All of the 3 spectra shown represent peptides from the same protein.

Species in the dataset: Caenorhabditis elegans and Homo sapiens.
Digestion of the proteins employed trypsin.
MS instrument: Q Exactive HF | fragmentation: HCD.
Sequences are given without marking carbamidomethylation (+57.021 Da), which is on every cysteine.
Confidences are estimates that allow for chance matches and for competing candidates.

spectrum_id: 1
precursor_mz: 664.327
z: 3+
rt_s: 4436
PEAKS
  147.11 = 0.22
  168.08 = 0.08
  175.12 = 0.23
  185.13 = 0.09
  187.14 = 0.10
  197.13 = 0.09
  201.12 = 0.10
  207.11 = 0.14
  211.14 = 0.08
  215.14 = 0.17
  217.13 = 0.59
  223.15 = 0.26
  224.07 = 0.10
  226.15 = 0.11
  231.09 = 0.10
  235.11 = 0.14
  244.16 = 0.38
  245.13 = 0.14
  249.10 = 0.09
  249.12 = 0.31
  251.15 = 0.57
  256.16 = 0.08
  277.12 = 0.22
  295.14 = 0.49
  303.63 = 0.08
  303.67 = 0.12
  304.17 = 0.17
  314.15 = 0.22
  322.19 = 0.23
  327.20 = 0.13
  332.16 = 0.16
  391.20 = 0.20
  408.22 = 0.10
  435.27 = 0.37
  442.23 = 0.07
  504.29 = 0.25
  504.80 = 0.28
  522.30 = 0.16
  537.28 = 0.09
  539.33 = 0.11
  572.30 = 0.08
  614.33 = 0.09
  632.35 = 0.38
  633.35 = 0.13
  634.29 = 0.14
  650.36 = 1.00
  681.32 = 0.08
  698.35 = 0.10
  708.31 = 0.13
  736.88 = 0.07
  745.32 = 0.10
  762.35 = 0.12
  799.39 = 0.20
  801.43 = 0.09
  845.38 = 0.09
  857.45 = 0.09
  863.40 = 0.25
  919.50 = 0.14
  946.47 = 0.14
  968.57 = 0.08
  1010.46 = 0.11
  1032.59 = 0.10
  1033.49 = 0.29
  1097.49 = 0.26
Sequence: HLALSQPFSFTQQDM[Oxidation]PK
Posterior probability: 0.99
Lower-ranked matches: -
Assignments: y1+ at 147.11, LA internal at 185.13, LS internal at 201.12, FS-CO internal at 207.11, PF-CO internal at 217.13, a2+ at 223.15, y2-H2O+ at 226.15, FS internal at 235.11, y2+ at 244.16, PF internal at 245.13, FT internal at 249.12, b2+ at 251.15, b3-H2O+ at 304.17, PFS-H2O internal at 314.15, b3+ at 322.19, y3-CH4SO+ at 327.20, PFS internal at 332.16, y3+ at 391.20, b4+ at 435.27, y4-CH4SO+ at 442.23, b5-H2O+ at 504.29, b5+ at 522.30, b6-H2O+ at 632.35, y5+ at 634.29, b6+ at 650.36, y6-CH4SO+ at 698.35, y6-NH3+ at 745.32, y6+ at 762.35, y7-CH4SO+ at 799.39, y7-H2O+ at 845.38, y7+ at 863.40, y8-CH4SO+ at 946.47, y8+ at 1010.46, y9-CH4SO+ at 1033.49, y9+ at 1097.49

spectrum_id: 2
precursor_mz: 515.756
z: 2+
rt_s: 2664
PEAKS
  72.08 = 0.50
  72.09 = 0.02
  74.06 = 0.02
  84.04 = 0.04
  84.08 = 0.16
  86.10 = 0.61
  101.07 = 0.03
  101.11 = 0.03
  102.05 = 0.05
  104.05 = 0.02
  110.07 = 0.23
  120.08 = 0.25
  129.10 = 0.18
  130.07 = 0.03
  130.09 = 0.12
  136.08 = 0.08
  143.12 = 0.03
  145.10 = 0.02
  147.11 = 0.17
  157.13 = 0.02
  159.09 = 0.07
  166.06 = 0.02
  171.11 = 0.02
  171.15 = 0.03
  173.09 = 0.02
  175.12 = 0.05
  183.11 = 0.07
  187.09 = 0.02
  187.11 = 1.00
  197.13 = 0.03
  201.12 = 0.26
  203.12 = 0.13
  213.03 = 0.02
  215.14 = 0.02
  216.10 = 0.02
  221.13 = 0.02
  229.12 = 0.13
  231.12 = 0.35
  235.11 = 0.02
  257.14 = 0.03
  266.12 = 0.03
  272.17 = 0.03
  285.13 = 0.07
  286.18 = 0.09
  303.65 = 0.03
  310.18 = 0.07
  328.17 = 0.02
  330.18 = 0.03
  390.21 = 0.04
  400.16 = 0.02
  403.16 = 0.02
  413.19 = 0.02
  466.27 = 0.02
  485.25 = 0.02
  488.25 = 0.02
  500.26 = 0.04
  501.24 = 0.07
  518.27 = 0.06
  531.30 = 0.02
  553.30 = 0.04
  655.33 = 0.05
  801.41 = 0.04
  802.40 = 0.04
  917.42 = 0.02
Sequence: LDFHQGWK
Posterior probability: 0.99
Lower-ranked matches: -
Assignments: immonium Q-NH3 at 84.04, immonium K-NH3 at 84.08, immonium L/I at 86.10, immonium Q at 101.07, immonium K at 101.11, immonium H at 110.07, immonium F at 120.08, y1-H2O+ at 129.10, y1-NH3+ at 130.09, y1+ at 147.11, immonium W at 159.09, a2+ at 201.12, b2+ at 229.12, y5++ at 328.17, y3+ at 390.21, DFH internal at 400.16, FHQ internal at 413.19, y4-H2O+ at 500.26, y4-NH3+ at 501.24, y4+ at 518.27, y5+ at 655.33, y6+ at 802.40, y7+ at 917.42

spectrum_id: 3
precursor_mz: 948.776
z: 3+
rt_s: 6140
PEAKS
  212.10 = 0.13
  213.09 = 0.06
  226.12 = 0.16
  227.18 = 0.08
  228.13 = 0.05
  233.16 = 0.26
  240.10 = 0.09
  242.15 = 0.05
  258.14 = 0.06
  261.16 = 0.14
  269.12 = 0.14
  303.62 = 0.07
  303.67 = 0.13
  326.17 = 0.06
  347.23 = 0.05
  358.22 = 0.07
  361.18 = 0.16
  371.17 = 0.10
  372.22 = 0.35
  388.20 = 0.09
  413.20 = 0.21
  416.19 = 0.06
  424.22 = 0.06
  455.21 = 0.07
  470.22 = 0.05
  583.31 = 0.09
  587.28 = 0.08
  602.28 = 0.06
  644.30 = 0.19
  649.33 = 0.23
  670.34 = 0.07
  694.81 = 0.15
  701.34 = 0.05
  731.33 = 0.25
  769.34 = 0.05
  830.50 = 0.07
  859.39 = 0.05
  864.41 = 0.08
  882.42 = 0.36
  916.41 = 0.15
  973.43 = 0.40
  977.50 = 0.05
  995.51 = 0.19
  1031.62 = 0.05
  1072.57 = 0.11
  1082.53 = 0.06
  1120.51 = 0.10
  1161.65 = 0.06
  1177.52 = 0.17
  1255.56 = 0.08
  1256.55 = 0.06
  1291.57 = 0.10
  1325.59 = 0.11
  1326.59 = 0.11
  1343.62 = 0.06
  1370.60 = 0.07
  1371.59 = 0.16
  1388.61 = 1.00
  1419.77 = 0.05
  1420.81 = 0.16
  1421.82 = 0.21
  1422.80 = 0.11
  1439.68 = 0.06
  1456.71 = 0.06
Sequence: SPLDPDSGLLSCTLPNGFGGQSGPEGER
Posterior probability: 0.99
Lower-ranked matches: -
Assignments: PN internal at 212.10, DP internal at 213.09, LL internal at 227.18, SGL internal at 258.14, PNG internal at 269.12, PLD internal at 326.17, y3+ at 361.18, b4+ at 413.20, PNGF internal at 416.19, PDSGL internal at 470.22, PDSGLL internal at 583.31, y5+ at 587.28, y6+ at 644.30, y14++ at 694.81, y7+ at 731.33, b8+ at 769.34, y8+ at 859.39, b9-H2O+ at 864.41, b9+ at 882.42, y9+ at 916.41, y10+ at 973.43, b10-H2O+ at 977.50, b10+ at 995.51, b11+ at 1082.53, y11+ at 1120.51, y12+ at 1177.52, y13+ at 1291.57, b13-H2O+ at 1325.59, b13-H2O+ isotope at 1326.59, b13+ at 1343.62, y14-H2O+ at 1370.60, y14-NH3+ at 1371.59, y14+ at 1388.61, b14+ at 1456.71

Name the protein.
Sentrin-specific protease 3 (SENP3, Q9H4L4, Homo sapiens).

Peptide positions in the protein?
SPLDPDSGLLSCTLPNGFGGQSGPEGER (232-259), LDFHQGWK (509-516), HLALSQPFSFTQQDMPK (542-558).

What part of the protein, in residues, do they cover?
Sequence coverage: 53/574 residues, 9%.